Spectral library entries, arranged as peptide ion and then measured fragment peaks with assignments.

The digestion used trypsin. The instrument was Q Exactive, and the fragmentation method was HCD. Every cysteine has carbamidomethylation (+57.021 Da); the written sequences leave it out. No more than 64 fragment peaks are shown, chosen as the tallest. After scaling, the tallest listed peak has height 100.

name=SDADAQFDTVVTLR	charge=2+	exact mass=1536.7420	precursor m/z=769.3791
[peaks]
> picco 110.071: 10
> picco 120.081: 14 (immonium F)
> picco 129.102: 12
> picco 130.086: 8
> picco 136.075: 7
> picco 141.066: 7
> picco 147.113: 13
> picco 157.061: 14
> picco 159.076: 20 (internal DA-CO)
> picco 173.129: 8 (internal TV-CO)
> picco 175.071: 14 (a2)
> picco 175.118: 27 (y1)
> picco 187.071: 41 (internal DA)
> picco 200.103: 11 (internal AQ)
> picco 201.123: 8 (internal TV)
> picco 203.066: 62 (b2)
> picco 204.134: 7
> picco 218.150: 8
> picco 229.081: 6
> picco 244.092: 7
> picco 256.092: 10 (b3-H2O)
> picco 257.124: 6
> picco 258.107: 9 (internal ADA)
> picco 274.102: 26 (b3)
> picco 288.202: 8 (y2)
> picco 302.097: 13 (internal DAD)
> picco 302.150: 6
> picco 315.130: 7 (internal DAQ)
> picco 359.118: 16
> picco 371.119: 15 (b4-H2O)
> picco 373.137: 7 (internal DADA)
> picco 389.130: 31 (b4)
> picco 389.250: 30 (y3)
> picco 403.230: 10
> picco 408.226: 18
> picco 409.223: 6
> picco 414.644: 6
> picco 415.146: 10
> picco 442.155: 14 (b5-H2O)
> picco 444.211: 8
> picco 450.181: 7
> picco 460.166: 20 (b5)
> picco 472.203: 6
> picco 488.318: 30 (y4)
> picco 516.313: 6
> picco 523.252: 20
> picco 530.793: 6 (y9-H2O++)
> picco 587.387: 13 (y5)
> picco 588.227: 7 (b6)
> picco 663.384: 10
> picco 688.434: 46 (y6)
> picco 752.360: 15
> picco 803.460: 59 (y7)
> picco 851.432: 10
> picco 927.353: 7
> picco 950.528: 100 (y8)
> picco 952.491: 17
> picco 953.478: 9
> picco 1060.571: 7 (y9-H2O)
> picco 1061.564: 19 (y9-NH3)
> picco 1065.560: 11
> picco 1078.587: 52 (y9)
> picco 1149.625: 27 (y10)
> picco 1264.648: 14 (y11)
END
Assignment confidence: 99%